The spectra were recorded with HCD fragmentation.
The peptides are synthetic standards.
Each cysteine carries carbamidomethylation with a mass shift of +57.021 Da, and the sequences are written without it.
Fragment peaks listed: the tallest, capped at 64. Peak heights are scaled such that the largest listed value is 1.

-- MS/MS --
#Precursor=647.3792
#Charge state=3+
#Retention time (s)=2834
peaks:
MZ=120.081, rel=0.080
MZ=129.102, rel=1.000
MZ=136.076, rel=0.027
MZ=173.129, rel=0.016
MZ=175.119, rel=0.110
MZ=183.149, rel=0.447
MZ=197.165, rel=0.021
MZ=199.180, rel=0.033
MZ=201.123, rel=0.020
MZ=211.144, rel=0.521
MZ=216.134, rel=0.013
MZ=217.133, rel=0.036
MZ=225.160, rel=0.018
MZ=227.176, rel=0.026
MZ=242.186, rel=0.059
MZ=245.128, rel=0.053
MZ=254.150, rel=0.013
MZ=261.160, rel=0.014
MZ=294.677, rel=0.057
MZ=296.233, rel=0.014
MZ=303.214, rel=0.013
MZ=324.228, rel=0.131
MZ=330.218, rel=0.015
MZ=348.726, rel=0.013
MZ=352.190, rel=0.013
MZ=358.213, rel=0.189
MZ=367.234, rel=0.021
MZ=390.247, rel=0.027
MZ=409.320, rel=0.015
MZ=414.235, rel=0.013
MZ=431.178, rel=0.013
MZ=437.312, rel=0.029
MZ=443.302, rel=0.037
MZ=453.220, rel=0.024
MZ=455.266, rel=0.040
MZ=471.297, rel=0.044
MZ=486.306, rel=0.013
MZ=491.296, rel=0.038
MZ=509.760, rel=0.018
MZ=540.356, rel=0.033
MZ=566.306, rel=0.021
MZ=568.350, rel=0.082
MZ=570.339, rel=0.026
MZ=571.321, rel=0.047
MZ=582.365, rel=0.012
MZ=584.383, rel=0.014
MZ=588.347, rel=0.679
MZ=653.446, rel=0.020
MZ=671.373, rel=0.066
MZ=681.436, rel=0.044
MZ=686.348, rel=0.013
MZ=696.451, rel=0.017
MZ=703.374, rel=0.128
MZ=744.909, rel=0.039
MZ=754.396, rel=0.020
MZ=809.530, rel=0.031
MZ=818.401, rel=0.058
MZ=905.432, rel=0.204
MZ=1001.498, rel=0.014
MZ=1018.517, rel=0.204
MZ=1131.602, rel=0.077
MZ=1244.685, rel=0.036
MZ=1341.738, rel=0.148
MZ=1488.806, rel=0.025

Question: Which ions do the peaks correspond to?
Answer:
- 175.119: y1 +R
- 303.214: y2 +K
- 390.247: y3 +S
- 491.296: y4 +T
- 588.347: y5 +P
- 294.677: y5^2+
- 703.374: y6 +D
- 352.190: y6^2+
- 818.401: y7 +D
- 905.432: y8 +S
- 453.220: y8^2+
- 1018.517: y9 +L
- 509.760: y9^2+
- 1131.602: y10 +I
- 566.306: y10^2+
- 1244.685: y11 +L
- 1341.738: y12 +P
- 671.373: y12^2+
- 1488.806: y13 +F
- 744.909: y13^2+
- 242.186: b2 +LK
- 696.451: b6
- 348.726: b6^2+
- 809.530: b7 +L
- 570.339: y5-H2O
- 571.321: y5-NH3
- 686.348: y6-NH3
- 1001.498: y9-NH3
- 225.160: b2-NH3
- 582.365: b5-NH3
- 173.129: internal-LS-CO
- 183.149: internal-PI-CO
- 199.180: internal-LI-CO
- 201.123: internal-LS
- 211.144: internal-PI
- 216.134: internal-SK
- 217.133: internal-FP-CO
- 227.176: internal-LI
- 245.128: internal-FP
- 261.160: internal-IF
- 324.228: internal-PLI
- 358.213: internal-PIF
- 414.235: internal-PTSK
- 431.178: internal-LSDD
- 437.312: internal-PLIL
- 455.266: internal-PIFP
- 471.297: internal-IFPL
- 486.306: internal-KPIF
- 568.350: internal-PIFPL
- 681.436: internal-PIFPLI
- 120.081: imm F

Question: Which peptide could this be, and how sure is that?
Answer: LKPIFPLILSDDPTSKR
Reliability: very high, 98%

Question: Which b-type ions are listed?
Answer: b2, b6 and b7.

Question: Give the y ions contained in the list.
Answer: y1, y2, y3, y4, y5, y6, y7, y8, y9, y10, y11, y12 and y13.

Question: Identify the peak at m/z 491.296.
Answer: m/z: 491.296 | Ion: y4 | Description: the last 4 residues (TSKR), charge 1+

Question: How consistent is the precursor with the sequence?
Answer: The calculated m/z equals 647.3787; accordingly, the error equals +0.8 ppm.